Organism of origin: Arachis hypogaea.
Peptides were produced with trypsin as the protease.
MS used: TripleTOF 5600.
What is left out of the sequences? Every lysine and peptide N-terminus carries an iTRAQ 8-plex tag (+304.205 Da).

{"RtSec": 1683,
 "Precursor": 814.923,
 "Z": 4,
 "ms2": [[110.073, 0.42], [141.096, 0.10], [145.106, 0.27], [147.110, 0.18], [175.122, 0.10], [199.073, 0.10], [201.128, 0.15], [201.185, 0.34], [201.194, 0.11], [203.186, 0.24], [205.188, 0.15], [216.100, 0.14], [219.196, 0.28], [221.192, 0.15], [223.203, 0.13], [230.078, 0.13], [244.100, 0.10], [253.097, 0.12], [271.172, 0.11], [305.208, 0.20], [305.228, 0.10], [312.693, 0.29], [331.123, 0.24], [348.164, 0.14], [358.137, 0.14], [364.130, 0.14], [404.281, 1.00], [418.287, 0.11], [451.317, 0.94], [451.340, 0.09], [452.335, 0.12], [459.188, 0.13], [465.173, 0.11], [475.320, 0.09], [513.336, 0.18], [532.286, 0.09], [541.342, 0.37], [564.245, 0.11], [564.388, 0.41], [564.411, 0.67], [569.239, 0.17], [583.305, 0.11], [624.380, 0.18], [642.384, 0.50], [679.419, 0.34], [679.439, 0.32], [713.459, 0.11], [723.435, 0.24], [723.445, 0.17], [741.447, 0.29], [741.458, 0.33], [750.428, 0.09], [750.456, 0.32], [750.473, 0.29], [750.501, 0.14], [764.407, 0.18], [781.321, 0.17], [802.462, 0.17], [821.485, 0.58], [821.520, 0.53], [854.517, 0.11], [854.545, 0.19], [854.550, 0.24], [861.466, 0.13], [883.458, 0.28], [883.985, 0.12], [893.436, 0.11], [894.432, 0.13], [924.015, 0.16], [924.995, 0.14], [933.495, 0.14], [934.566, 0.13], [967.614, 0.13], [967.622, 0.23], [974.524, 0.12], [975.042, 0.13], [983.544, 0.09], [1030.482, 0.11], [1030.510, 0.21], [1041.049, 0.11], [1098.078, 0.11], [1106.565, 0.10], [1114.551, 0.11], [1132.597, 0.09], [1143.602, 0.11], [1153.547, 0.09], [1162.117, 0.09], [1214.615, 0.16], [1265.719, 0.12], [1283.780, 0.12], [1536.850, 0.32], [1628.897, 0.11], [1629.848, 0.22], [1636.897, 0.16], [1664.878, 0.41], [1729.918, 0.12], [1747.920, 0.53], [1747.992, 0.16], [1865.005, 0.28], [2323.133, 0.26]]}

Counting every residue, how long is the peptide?
It contains 24 residues.

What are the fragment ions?
- 451.32: y(1)
- 564.41: y(2)
- 679.44: y(3)
- 750.47: y(4)
- 861.47: y(13)²⁺
- 404.28: b(1)
- 541.34: b(2)
- 271.17: b(2)²⁺
- 642.38: b(3)
- 741.46: b(4)
- 854.55: b(5)
- 967.62: b(6)
- 1283.78: b(9)
- 1664.88: b(12)
- 883.46: b(13)²⁺
- 1865.01: b(14)
- 983.54: b(15)²⁺
- 1098.08: b(17)²⁺
- 1162.12: b(18)²⁺
- 624.38: b(3)-H2O
- 312.69: b(3)-H2O²⁺
- 723.45: b(4)-H2O
- 1747.92: b(13)-H2O
- 924.02: b(14)-H2O²⁺
- 974.52: b(15)-H2O²⁺
- 513.34: a(2)
- 713.46: a(4)
- 1636.90: a(12)
- 1628.90: precursor²⁺
- 216.10: int TN
- 230.08: int ND
- 358.14: int NDQ
- 459.19: int TNDQ
- 110.07: imm(H)

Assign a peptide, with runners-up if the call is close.
VHTVLISTQHDETVTNDQIAADLK [almost certain]
Likely co-fragmented peptide: IGPTEPSELAIHENAYGLAR/3 at m/z 814.75, with b(2) 475.32, y(7) 764.41, b(5) 802.46, y(9) 1030.51, y(10) 1143.60